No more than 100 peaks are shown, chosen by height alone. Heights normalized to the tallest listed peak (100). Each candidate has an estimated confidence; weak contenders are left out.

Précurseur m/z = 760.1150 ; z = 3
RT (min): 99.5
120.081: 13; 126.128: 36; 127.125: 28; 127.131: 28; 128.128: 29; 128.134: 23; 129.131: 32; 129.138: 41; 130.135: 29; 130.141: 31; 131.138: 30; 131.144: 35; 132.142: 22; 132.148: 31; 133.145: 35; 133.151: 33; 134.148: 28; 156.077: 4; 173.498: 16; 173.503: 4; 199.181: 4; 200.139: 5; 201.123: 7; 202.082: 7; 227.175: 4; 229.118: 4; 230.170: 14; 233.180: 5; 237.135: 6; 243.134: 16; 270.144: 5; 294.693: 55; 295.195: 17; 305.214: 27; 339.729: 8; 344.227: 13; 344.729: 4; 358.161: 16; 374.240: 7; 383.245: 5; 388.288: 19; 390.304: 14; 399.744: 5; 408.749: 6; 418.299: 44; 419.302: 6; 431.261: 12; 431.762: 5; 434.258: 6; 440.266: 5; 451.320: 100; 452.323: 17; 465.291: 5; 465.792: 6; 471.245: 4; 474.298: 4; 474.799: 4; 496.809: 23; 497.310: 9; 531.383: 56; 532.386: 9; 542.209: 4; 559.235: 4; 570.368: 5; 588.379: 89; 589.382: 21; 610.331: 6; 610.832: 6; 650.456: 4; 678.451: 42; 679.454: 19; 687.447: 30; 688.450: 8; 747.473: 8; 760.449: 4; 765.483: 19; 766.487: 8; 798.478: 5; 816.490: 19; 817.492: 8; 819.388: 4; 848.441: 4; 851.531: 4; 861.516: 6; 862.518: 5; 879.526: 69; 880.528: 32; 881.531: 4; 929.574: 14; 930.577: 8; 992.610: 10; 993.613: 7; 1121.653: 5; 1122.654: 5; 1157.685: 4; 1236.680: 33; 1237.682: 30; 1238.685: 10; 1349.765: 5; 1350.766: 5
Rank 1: (+304.21)-ILFSNIEDILEVHK(+304.21)
Reliability: high
PTMs: a TMTpro tag on the N-terminus and a TMTpro tag on K14
Mass error: +0.1 ppm
Protein match: Phosphatidylinositol 3,4,5-trisphosphate-dependent Rac exchanger 1 protein (Prex1, A0A8I6GLR6)
Protein's organism: Rattus norvegicus
Observed mass: 2277.323 Da
Stretches of unproven order: none
Fragment assignments: 120.08 (imm F), 126.13 (tag reporter), 127.13 (tag reporter), 127.13 (tag reporter), 128.13 (tag reporter), 128.13 (tag reporter), 129.13 (tag reporter), 129.14 (tag reporter), 130.14 (tag reporter), 130.14 (tag reporter), 131.14 (tag reporter), 131.14 (tag reporter), 132.14 (tag reporter), 132.15 (tag reporter), 133.15 (tag reporter), 133.15 (tag reporter), 134.15 (tag reporter), 199.18 (IL-CO internal), 201.12 (DI-CO internal), 202.08 (SN internal), 227.18 (IL internal), 229.12 (DI internal), 237.14 (VH internal), 243.13 (IE internal), 294.69 (y2²⁺), 295.20 (y2²⁺ M+1), 305.21 (tag ion), 344.23 (y3²⁺), 344.73 (y3²⁺ M+1), 358.16 (IED internal), 390.30 (a1), 399.74 (y4-H2O²⁺), 408.75 (y4²⁺), 418.30 (b1), 419.30 (b1 M+1), 451.32 (y1), 452.32 (y1 M+1), 465.29 (y5²⁺), 465.79 (y5²⁺ M+1), 471.25 (IEDI internal), 531.38 (b2), 532.39 (b2 M+1), 570.37 (y2-H2O), 588.38 (y2), 589.38 (y2 M+1), 650.46 (a3), 678.45 (b3), 679.45 (b3 M+1), 687.45 (y3), 688.45 (y3 M+1), 747.47 (b4-H2O), 765.48 (b4), 766.49 (b4 M+1), 798.48 (y4-H2O), 816.49 (y4), 817.49 (y4 M+1), 851.53 (a5), 861.52 (b5-H2O), 862.52 (b5-H2O M+1), 879.53 (b5), 880.53 (b5 M+1), 881.53 (b5 M+2), 929.57 (y5), 930.58 (y5 M+1), 992.61 (b6), 993.61 (b6 M+1), 1121.65 (b7), 1122.65 (b7 M+1), 1157.69 (y7), 1236.68 (b8), 1237.68 (b8 M+1), 1238.69 (b8 M+2), 1349.77 (b9), 1350.77 (b9 M+1)

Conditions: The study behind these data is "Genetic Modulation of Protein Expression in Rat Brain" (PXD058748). The sample was prepared from Rattus norvegicus. Proteolysis was carried out with trypsin. Setup: Orbitrap Fusion, HCD.